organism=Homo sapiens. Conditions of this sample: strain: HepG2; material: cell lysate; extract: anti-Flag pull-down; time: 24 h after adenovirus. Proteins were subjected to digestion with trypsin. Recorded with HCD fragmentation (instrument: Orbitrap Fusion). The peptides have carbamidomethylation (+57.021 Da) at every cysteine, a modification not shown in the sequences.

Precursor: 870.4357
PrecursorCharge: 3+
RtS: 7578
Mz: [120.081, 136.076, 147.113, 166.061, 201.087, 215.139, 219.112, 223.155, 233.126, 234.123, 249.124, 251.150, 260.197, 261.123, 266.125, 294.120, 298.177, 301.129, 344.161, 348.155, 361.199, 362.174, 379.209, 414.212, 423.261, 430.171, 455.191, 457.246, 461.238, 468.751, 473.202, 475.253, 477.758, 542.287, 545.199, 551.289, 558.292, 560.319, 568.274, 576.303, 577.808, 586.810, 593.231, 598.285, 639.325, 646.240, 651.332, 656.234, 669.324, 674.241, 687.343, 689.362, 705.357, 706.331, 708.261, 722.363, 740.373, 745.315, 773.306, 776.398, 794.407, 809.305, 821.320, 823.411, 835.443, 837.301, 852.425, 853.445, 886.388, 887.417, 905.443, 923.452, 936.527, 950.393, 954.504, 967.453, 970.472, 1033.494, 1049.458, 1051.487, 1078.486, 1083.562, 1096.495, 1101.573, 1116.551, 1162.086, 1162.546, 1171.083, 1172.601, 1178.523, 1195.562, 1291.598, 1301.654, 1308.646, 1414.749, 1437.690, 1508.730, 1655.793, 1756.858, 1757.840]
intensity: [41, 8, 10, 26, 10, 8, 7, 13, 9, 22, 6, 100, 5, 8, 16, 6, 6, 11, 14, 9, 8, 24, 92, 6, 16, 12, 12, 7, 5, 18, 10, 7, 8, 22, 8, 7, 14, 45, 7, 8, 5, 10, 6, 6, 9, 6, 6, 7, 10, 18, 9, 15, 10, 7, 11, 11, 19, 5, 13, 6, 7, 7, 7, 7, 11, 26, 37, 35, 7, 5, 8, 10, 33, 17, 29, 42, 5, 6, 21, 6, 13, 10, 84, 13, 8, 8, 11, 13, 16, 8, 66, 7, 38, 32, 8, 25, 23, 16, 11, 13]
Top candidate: IHQPYTLTFAELVEDYEHYIK [0.99]
PTMs: none
Chemical formula: C123H177N27O36
Monoisotopic mass: 2608.2850 Da
Matched intensity: 69%
Bond coverage: 18 of 20
Protein: Probable ATP-dependent RNA helicase DDX20 (DDX20, Q9UHI6)
Location: 583-603
Protein's organism: Homo sapiens
Ion assignments:
y1: 147.113
y2: 260.197
y3: 423.261
y4: 560.319
y5: 689.362
y6: 852.425
y7: 967.453
y8: 1096.495
y9: 1195.562
y9²⁺: 598.285
y10: 1308.646
y11: 1437.690
y12: 1508.730
y13: 1655.793
y14: 1756.858
b2: 251.150
b3: 379.209
b5: 639.325
b6: 740.373
b8: 954.504
b8²⁺: 477.758
b9: 1101.573
b9²⁺: 551.289
b10: 1172.601
b10²⁺: 586.810
b11: 1301.654
b11²⁺: 651.332
b12: 1414.749
y8-H2O: 1078.486
y19-H2O²⁺: 1171.083
b3-H2O: 361.199
b6-H2O: 722.363
b6-NH3²⁺: 362.174
b7-H2O: 835.443
b8-H2O²⁺: 468.751
b9-H2O: 1083.562
b9-H2O²⁺: 542.287
b10-H2O²⁺: 577.808
a2: 223.155
int. AE: 201.087
int. TL: 215.139
int. FA: 219.112
int. TF: 249.124
int. PY: 261.123
int. HQ: 266.125
int. HY: 301.129
int. FAE: 348.155
int. HYI: 414.212
int. YEH: 430.171
int. FAEL: 461.238
int. PYTL: 475.253
int. DYEH: 545.199
int. PYTLT: 576.303
immonium F: 120.081
immonium Y: 136.076